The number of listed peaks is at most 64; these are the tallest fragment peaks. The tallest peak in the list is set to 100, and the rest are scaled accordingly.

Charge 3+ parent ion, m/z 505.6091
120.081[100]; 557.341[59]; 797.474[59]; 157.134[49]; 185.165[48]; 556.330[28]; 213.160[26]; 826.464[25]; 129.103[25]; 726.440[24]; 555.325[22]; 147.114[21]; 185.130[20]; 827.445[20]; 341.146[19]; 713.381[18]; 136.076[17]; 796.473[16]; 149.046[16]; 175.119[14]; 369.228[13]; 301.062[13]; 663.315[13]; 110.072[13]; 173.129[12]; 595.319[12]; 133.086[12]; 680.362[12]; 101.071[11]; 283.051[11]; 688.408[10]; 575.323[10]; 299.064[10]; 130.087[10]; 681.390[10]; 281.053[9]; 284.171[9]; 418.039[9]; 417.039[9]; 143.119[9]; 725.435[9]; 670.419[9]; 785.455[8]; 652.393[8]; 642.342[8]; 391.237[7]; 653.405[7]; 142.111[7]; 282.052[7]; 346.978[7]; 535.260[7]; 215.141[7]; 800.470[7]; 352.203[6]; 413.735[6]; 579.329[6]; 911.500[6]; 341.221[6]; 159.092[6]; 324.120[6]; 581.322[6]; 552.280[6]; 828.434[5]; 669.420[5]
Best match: KYVPSIFQQNYK - fairly confident
Molecular formula: C72H107N17O19; Theoretical neutral mass: 1513.7929 Da; Bond coverage: 5 of 11; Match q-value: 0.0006; Species: Saccharomyces cerevisiae; Precursor neutral mass: 1513.805 Da; Order not shown by the fragments: K1-V3, P4-S5, F7-Q8, Q9-Y11
Peak labels:
| m/z | ion |
|---|---|
| 147.11 | y1 |
| 552.28 | y4 |
| 391.24 | b3 |
| 575.32 | b5 |
| 688.41 | b6 |
| 129.10 | y1-H2O |
| 130.09 | y1-NH3 |
| 535.26 | y4-NH3 |
| 663.32 | y5-NH3 |
| 101.07 | imm Q |
| 120.08 | imm F |
| 136.08 | imm Y |
Further peaks fit a co-eluting peptide: VLAGISVPPR, charge 2, m/z 504.82; its peaks: y1 175.12, b2 213.16, b4 341.22, y3 369.23, y5 555.33, y7 725.44, y8 796.47

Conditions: The material is from Saccharomyces cerevisiae. The sample: material: mitochondria; genotype: fmp40 deletion; method: Orbitrap Exploris 480, DDA positive mode. Proteolysis was carried out with trypsin. How were the ions fragmented? By HCD.